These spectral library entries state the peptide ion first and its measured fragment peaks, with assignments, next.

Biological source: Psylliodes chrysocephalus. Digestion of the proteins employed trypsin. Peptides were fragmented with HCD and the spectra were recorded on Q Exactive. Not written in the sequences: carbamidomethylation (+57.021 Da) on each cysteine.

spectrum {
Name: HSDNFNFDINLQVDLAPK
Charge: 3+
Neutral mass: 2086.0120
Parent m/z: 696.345
Ion m/z | Relative | Ion
147.113 | 1207 | y1
159.092 | 10000 | 
169.097 | 928 | 
170.060 | 770 | 
185.164 | 786 | 
187.108 | 785 | 
200.140 | 787 | 
201.123 | 1276 | 
228.134 | 1074 | 
233.128 | 804 | 
233.165 | 3008 | 
244.165 | 3167 | y2
258.144 | 791 | 
261.124 | 1138 | 
261.159 | 2299 | 
263.102 | 889 | 
315.203 | 803 | y3
334.140 | 1000 | 
454.167 | 1312 | b4
472.760 | 1462 | 
490.303 | 2202 | 
543.314 | 881 | y5
557.278 | 952 | 
565.799 | 2101 | 
601.236 | 1307 | b5
612.338 | 1304 | 
642.383 | 1646 | y6
715.278 | 2152 | b6
770.443 | 1610 | y7
817.486 | 961 | 
850.471 | 1064 | 
855.473 | 772 | 
883.527 | 996 | y8
943.511 | 4155 | 
944.512 | 6777 | 
963.547 | 941 | 
977.373 | 3345 | b8
997.567 | 1472 | y9
1130.591 | 1613 | 
1223.674 | 798 | 
}
Estimated confidence: 99%

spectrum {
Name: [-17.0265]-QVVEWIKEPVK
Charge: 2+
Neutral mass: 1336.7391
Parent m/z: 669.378
Ion m/z | Relative | Ion
110.072 | 2679 | 
120.081 | 6510 | 
129.102 | 4171 | y1-H2O
130.086 | 3693 | y1-NH3
133.043 | 2872 | 
136.076 | 10000 | 
147.113 | 7053 | y1
159.092 | 9786 | immonium W
185.056 | 2003 | 
229.118 | 4014 | internal VE
266.161 | 2244 | 
276.064 | 5884 | 
283.144 | 9009 | 
284.173 | 3735 | 
310.176 | 4750 | b3
311.139 | 3435 | 
343.234 | 5796 | y3
404.123 | 1920 | 
439.129 | 2728 | 
439.220 | 4898 | b4
450.271 | 2449 | y7^2+
454.267 | 2569 | y4-H2O
472.277 | 1738 | y4
503.191 | 1847 | 
505.787 | 2268 | y8-H2O^2+
514.792 | 2254 | y8^2+
564.327 | 1697 | y9^2+
600.372 | 4598 | y5
625.298 | 3605 | b5
646.848 | 2342 | 
647.345 | 2457 | 
713.456 | 4995 | y6
784.901 | 1651 | 
845.389 | 1858 | 
853.513 | 1644 | 
899.536 | 4444 | y7
913.435 | 2367 | 
995.520 | 2793 | b8
1026.517 | 3365 | 
1028.577 | 2287 | y8
}
Estimated confidence: 99%

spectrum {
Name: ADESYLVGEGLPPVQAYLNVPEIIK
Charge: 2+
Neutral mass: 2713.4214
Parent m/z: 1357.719
Ion m/z | Relative | Ion
364.186 | 354 | internal SYL
422.240 | 410 | internal PPVQ
521.273 | 488 | 
548.198 | 541 | b5-H2O
566.210 | 636 | b5
599.377 | 2698 | y5
651.297 | 331 | a6
661.280 | 599 | b6-H2O
679.293 | 1517 | b6
698.445 | 483 | y6
747.356 | 400 | 
760.351 | 585 | b7-H2O
769.427 | 439 | 
778.361 | 1410 | b7
790.956 | 2104 | y14^2+
812.491 | 648 | y7
835.385 | 383 | b8
883.471 | 525 | 
906.456 | 389 | 
925.578 | 500 | y8
964.421 | 372 | b9
965.510 | 390 | 
982.536 | 2081 | 
1003.434 | 568 | b10-H2O
1021.446 | 1089 | b10
1088.642 | 488 | y9
1116.515 | 546 | b11-H2O
1134.527 | 659 | b11
1159.675 | 475 | y10
1287.730 | 434 | y11
1321.709 | 340 | 
1340.638 | 350 | 
1434.797 | 385 | 
1483.857 | 479 | y13
1563.891 | 335 | y14-NH3
1580.906 | 10000 | y14
1693.981 | 360 | y15
1751.010 | 982 | y16
1937.082 | 1483 | y18
1938.060 | 1002 | 
}
Estimated confidence: 99%